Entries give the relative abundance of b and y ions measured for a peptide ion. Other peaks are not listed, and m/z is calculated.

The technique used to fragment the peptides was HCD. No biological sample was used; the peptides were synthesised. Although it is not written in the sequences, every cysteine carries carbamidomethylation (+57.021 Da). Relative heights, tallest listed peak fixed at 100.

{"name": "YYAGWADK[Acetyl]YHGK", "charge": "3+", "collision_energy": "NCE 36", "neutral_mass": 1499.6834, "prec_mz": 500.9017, "peakList": [[147.113,7.0,"y1"],[204.134,27.0,"y2"],[327.134,16.0,"b2"],[337.685,4.0,"y5^2"],[341.193,65.0,"y3"],[395.198,2.0,"y6^2"],[430.717,10.0,"y7^2"],[504.257,27.0,"y4"],[523.756,5.0,"y8^2"],[552.267,8.0,"y9^2"],[587.786,5.0,"y10^2"],[674.362,31.0,"y5"],[789.389,56.0,"y6"],[860.426,100.0,"y7"],[1046.505,7.0,"y8"],[1103.527,14.0,"y9"],[1174.564,4.0,"y10"]]}

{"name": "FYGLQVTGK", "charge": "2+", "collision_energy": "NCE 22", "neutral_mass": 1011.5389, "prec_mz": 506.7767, "peakList": [[204.134,3.0,"y2"],[305.182,5.0,"y3"],[311.139,27.0,"b2"],[368.160,6.0,"b3"],[404.250,3.0,"y4"],[433.243,6.0,"y8^2"],[481.245,2.0,"b4"],[532.309,8.0,"y5"],[645.393,4.0,"y6"],[702.414,100.0,"y7"],[708.372,1.0,"b6"],[865.478,12.0,"y8"]]}

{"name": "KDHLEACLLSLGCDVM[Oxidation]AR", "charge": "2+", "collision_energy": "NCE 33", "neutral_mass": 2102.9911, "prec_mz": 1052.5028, "peakList": [[175.119,42.1,"y1"],[244.129,10.5,"b2"],[246.156,10.5,"y2"],[381.188,73.7,"b3"],[393.191,10.5,"y3"],[492.260,47.4,"y4"],[494.272,84.2,"b4"],[623.315,68.4,"b5"],[694.352,57.9,"b6"],[824.339,63.1,"y7"],[854.383,36.8,"b7"],[930.942,68.4,"y16^2"],[937.423,36.8,"y8"],[967.467,68.4,"b8"],[1024.455,100.0,"y9"],[1080.551,68.4,"b9"],[1137.539,52.6,"y10"],[1167.583,21.1,"b10"],[1250.623,15.8,"y11"],[1280.667,15.8,"b11"],[1410.654,42.1,"y12"],[1481.691,42.1,"y13"],[1610.734,15.8,"y14"]]}

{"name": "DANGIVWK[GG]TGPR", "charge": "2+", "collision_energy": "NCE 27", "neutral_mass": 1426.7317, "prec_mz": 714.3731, "peakList": [[175.119,4.0,"y1"],[187.071,8.0,"b2"],[272.172,9.0,"y2"],[301.114,7.0,"b3"],[329.193,13.0,"y3"],[358.136,37.0,"b4"],[430.241,23.0,"y4"],[471.220,19.0,"b5"],[479.267,5.0,"y7^2"],[564.320,5.0,"y9^2"],[570.288,7.0,"b6"],[621.341,14.0,"y10^2"],[672.379,27.0,"y5"],[858.458,68.0,"y6"],[957.526,100.0,"y7"],[998.505,6.0,"b8"],[1070.611,11.0,"y8"],[1127.632,21.0,"y9"]]}

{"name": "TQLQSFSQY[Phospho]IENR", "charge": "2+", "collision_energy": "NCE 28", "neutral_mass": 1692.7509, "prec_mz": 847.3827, "peakList": [[175.119,10.0,"y1"],[230.114,100.0,"b2"],[289.162,8.0,"y2"],[343.198,41.0,"b3"],[418.204,20.0,"y3"],[471.256,8.0,"b4"],[531.289,17.0,"y4"],[732.830,23.0,"y11^2"],[774.318,24.0,"y5"],[902.377,9.0,"y6"],[989.409,87.0,"y7"],[1136.477,42.0,"y8"],[1223.509,96.0,"y9"],[1351.568,7.0,"y10"],[1464.652,43.0,"y11"]]}

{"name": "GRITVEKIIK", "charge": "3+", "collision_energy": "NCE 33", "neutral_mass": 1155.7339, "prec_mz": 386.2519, "peakList": [[147.113,100.0,"y1"],[187.144,10.0,"y3^2"],[214.130,36.0,"b2"],[214.634,13.0,"b4^2"],[260.197,64.0,"y2"],[327.214,24.0,"b3"],[373.281,23.0,"y3"],[428.262,84.0,"b4"],[501.376,16.0,"y4"],[505.821,5.0,"b9^2"],[527.330,47.0,"b5"],[630.419,20.0,"y5"],[656.373,51.0,"b6"],[784.468,38.0,"b7"]]}